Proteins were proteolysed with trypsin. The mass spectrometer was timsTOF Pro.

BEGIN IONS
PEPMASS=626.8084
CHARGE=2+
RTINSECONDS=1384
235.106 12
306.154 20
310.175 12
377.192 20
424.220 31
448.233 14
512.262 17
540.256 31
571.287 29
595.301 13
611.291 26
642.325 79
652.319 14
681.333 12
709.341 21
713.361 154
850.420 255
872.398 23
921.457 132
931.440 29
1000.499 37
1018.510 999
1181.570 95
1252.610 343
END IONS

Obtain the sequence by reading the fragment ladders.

The neutral mass calculated from the precursor m/z 626.8084 and charge 2+ is 1251.602 Da.

y series | from C-terminus | start H2O + H+ (19.018):
y2 310.175: +291.157 = a mass that would fit K + Y
y(n) 424.220: +114.045 = a mass that would fit N, or G + G
y(n) 571.287: +147.067 = F
y(n) 642.325: +71.038 = A
y(n) 713.361: +71.036 = A
y(n) 850.420: +137.059 = H
y(n) 921.457: +71.037 = A
y(n) 1018.510: +97.053 = P
y(n) 1181.570: +163.060 = Y
From: last y ion; to: whole peptide (MH+); difference: 71.04 = A

The b ions, taken from the N-terminus, build up from a proton (1.007):
b2 235.106: +234.099 = a mass that would fit A + Y, or F + S, or H + P
b(n) 540.256: +305.150 = a stretch that the mass alone does not identify
b(n) 611.291: +71.035 = A

These singly charged ions give only part of the sequence: AYPAHAAF{114.045}{291.157}.

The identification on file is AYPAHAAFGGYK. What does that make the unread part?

- GG: calculated 114.043, observed 114.045
- YK: calculated 291.158, observed 291.157
Calculated mass 1251.604 Da; observed 1251.602 Da.

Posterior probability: 99%
Peak assignments: 310.175 [y2], 424.220 [y4], 571.287 [y5], 642.325 [y6], 713.361 [y7], 850.420 [y8], 921.457 [y9], 1018.510 [y10], 1181.570 [y11], 235.106 [b2], 540.256 [b5], 611.291 [b6], 306.154 [b6^2], 512.262 [a5], 1252.610 [p], 377.192 [internal PAHA], 448.233 [internal PAHAA], 595.301 [internal PAHAAF]